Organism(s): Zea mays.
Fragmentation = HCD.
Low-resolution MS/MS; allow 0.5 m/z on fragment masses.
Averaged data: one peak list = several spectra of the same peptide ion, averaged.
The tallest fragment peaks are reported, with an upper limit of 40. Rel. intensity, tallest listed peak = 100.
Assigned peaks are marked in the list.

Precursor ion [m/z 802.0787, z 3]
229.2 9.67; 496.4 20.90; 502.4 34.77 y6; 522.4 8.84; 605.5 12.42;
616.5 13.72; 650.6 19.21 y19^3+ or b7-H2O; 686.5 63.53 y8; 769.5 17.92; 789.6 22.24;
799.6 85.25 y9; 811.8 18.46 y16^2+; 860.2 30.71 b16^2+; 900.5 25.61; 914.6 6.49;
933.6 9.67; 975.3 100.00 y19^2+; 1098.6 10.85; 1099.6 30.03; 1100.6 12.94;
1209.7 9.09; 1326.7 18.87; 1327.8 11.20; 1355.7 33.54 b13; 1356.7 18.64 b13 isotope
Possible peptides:
  AGVLDPDDRAETDHLLALAAGAGR	90%
Monoisotopic mass: 2403.2142 Da; Backbone bonds with an ion: 6 of 23; Order not shown by the fragments: A1-D5, P6-D8, R9-D13, H14-L15, A17-L18, A19-R24